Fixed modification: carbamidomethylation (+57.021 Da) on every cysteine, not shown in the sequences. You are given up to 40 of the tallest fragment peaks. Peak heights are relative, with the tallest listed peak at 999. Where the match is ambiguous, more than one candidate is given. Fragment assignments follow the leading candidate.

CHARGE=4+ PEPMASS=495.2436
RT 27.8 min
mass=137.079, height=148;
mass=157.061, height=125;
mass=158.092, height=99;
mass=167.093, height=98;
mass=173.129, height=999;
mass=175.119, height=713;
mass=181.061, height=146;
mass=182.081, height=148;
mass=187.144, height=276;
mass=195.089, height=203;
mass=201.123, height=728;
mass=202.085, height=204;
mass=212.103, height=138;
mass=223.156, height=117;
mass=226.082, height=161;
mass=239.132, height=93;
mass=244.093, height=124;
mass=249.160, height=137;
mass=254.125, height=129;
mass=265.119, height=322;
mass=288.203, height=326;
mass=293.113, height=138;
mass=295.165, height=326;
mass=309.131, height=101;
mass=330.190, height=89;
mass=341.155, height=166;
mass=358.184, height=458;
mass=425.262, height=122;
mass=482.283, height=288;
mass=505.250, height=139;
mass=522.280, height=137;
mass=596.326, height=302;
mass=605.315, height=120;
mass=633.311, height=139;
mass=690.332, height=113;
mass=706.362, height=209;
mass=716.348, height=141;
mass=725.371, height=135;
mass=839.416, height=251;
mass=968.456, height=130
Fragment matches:
158.092  y1-NH3
167.093  int(GH-CO)
175.119  y1
195.089  int(GH)
202.085  b2
226.082  int(EN-H2O)
244.093  int(EN)
265.119  int(YE-CO)
288.203  y2
293.113  int(YE)
309.131  int(NGH)
330.190  a3
341.155  b3-NH3
358.184  b3
425.262  y3
482.283  y4
505.250  b4
596.326  y5
605.315  a5
633.311  b5
716.348  b6-H2O
725.371  y6
839.416  y7
968.456  y8
Best hit: SNRFQTLYENENGHIR (confident)
PTMs: none
Cleavages seen: 12 of 15

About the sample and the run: Protease for the digest: trypsin. MS2 fragmentation method: HCD.